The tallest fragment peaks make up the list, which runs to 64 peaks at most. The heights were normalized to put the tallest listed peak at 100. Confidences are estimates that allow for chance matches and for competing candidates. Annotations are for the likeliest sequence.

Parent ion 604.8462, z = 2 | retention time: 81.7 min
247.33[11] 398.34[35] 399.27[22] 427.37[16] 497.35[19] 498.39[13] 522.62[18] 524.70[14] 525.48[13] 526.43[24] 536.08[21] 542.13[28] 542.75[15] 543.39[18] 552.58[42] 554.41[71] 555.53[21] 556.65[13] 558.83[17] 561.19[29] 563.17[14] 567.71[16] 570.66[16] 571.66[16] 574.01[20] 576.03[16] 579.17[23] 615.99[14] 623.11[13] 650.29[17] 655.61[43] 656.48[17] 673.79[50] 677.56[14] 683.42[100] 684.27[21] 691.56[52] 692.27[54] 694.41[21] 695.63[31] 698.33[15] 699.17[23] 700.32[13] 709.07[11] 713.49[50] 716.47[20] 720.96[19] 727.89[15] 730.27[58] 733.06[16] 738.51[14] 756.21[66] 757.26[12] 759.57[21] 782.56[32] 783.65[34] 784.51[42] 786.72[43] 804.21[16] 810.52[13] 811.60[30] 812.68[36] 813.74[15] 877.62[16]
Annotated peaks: 398.34 (y4), 497.35 (y5), 554.41 (y6), 683.42 (y7), 782.56 (y8), 427.37 (b4), 526.43 (b5), 655.61 (b6), 811.60 (b8), 877.62 (y9-H2O), 555.53 (y6+i), 656.48 (b6+i), 684.27 (y7+i)
Leading candidate: ALQ[Deamidated]LVEGVPGPK
Estimated confidence: tentative
Observed mass: 1207.678 Da

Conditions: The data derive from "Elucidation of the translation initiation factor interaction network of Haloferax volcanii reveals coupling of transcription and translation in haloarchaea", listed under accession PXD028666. organism=Haloferax volcanii. Sample details: material: cytoplasmic extract, nickel affinity eluate; extract: His6-tag co-affinity isolation, tryptic digest. Enzymatic digestion was performed using trypsin. Mass spectrometer LTQ Orbitrap Velos, fragmentation CID. Fragment tolerance: 0.5 m/z.